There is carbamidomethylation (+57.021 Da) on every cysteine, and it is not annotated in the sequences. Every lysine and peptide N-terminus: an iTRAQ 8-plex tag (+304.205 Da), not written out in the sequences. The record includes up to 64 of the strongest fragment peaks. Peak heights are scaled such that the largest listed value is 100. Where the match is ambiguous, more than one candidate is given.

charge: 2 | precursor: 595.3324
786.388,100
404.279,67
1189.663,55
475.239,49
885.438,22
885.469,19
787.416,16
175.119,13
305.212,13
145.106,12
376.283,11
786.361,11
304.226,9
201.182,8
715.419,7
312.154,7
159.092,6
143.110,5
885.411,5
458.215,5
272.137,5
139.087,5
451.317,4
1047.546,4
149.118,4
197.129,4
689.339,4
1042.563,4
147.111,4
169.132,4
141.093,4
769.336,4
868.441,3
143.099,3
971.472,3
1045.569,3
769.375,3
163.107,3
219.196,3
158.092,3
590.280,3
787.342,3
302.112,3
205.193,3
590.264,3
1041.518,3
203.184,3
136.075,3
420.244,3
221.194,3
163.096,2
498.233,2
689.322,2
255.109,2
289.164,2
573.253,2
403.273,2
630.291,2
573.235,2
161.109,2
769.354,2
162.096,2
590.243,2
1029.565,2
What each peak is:
- y6, 786.388
- b1, 404.279
- prec, 1189.663
- y3, 475.239
- y1, 175.119
- intact tag, 305.212
- a1, 376.283
- b4, 715.419
- int(PVD), 312.154
- imm(W), 159.092
- y3-NH3, 458.215
- y2-NH3, 272.137
- int(PV), 197.129
- y5, 689.339
- int(PV-CO), 169.132
- y1-NH3, 158.092
- int(DW), 302.112
- y4, 590.264
- int(PVDW), 498.233
- y2, 289.164
- y4-NH3, 573.235
- y6-NH3, 769.354
Top candidate: VPVDWNR
Confidence: 99%
Protein match: Lymphocyte cytosolic protein 1 (LCP1, A0ABI7ZKA3)
Residues: 559-565
Taxon: Felis catus
Measured neutral mass: 1188.650 Da
Stretches of unproven order: none

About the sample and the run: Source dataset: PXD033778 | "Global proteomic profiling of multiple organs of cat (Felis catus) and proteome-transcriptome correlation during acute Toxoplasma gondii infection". Organism: Felis catus. Recorded for this sample: time: 7 days post-infection. Enzyme used for proteolysis: trypsin. Instrument of acquisition: TripleTOF 5600.